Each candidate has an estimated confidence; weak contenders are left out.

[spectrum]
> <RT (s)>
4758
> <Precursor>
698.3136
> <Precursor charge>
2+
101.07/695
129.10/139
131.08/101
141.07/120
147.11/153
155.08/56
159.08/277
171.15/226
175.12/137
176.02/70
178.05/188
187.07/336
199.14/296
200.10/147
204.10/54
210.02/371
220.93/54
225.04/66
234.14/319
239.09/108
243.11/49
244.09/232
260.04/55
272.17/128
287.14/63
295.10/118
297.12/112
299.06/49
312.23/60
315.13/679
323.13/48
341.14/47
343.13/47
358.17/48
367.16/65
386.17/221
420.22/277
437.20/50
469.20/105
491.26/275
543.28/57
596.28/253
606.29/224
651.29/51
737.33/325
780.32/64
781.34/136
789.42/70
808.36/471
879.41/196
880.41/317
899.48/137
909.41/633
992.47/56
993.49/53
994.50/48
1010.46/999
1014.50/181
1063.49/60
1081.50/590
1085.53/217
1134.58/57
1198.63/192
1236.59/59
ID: ADQATTAMDAWSK - 99%
PTMs: none
Molecular formula: C58H90N16O22S
Calculated mass: 1394.6136 Da
Matched intensity: 63%
Backbone bonds with an ion: 11 of 12
Ions assigned:
* 147.11 = y1
* 234.14 = y2
* 420.22 = y3
* 491.26 = y4
* 606.29 = y5
* 737.33 = y6
* 808.36 = y7
* 909.41 = y8
* 1010.46 = y9
* 1081.50 = y10
* 187.07 = b2
* 315.13 = b3
* 386.17 = b4
* 129.10 = y1-H2O
* 1063.49 = y10-H2O
* 596.28 = y11-H2O 2+
* 297.12 = b3-H2O
* 469.20 = b5-H2O
* 159.08 = a2
* 287.14 = a3
* 358.17 = a4
* 200.10 = QA internal
* 244.09 = DQ internal
* 101.07 = imm. Q
Probable co-eluting peptide: VVLADGSVLMQHK/2 at m/z 698.88, with b2 199.14, b3 312.23, y8 899.48, y9 1014.50, y10 1085.53, y11 1198.63

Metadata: Taxon: Pseudomonas aeruginosa PAO1. The study asks how Pseudomonas aeruginosa changes its proteome when it senses siderophores made by other microbes (xenosiderophores). PAO1 was grown under iron starvation with or without different xenosiderophores, and cell lysates were analysed by shotgun proteomics in biological triplicates. Experimental condition: strain: PAO1; material: cell lysate; medium: iron-starvation medium. Protease used: trypsin. Instrument of acquisition: Q Exactive.